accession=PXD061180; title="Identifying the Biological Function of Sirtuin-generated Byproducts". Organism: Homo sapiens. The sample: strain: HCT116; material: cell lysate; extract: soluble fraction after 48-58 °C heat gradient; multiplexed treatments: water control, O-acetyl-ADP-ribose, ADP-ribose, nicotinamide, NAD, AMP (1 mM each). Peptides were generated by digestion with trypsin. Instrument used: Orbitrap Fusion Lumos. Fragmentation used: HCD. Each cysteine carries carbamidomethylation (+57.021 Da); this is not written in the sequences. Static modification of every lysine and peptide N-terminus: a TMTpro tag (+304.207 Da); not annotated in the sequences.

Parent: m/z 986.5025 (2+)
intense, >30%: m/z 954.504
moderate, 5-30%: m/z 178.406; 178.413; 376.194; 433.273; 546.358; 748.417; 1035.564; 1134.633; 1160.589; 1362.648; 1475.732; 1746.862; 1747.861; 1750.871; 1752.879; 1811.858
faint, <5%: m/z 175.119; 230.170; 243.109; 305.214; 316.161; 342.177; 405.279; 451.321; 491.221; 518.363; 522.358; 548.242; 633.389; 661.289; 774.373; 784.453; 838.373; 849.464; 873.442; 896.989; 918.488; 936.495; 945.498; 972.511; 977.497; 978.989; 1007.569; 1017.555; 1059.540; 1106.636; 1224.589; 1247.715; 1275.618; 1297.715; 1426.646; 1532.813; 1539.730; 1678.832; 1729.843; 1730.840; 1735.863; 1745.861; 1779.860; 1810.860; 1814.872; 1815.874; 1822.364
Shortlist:
1) QISDTSVVLSM[Oxidation]DNSR, probability 99%
Formula: C74[13C]7H139N21[15N]2O31S; Mass error: +0.0 ppm; Bonds covered: 12 of 14; Measured neutral mass: 1970.990 Da
Matched peaks: y1 175.12, y3 376.19, y4 491.22, y7 838.37, y11 1224.59, y13 1426.65, y14 1539.73, b1 433.27, b2 546.36, b3 633.39, b4 748.42, b5 849.46, b6 936.50, b7 1035.56, b8 1134.63, b9 1247.72, y6-CH4SO 661.29, y7-CH4SO 774.37, y8-CH4SO 873.44, y9-CH4SO 972.51, y10-CH4SO 1059.54, y11-CH4SO 1160.59, y12-CH4SO 1275.62, y13-CH4SO 1362.65, y14-CH4SO 1475.73, b6-H2O 918.49, b7-H2O 1017.56, b12-CH4SO 1532.81, b14-H2O 1779.86, a1 405.28, a2 518.36, a7 1007.57, a8 1106.64, p-CH4SO 2+ 954.50, p-H2O 2+ 977.50, whole tag 305.21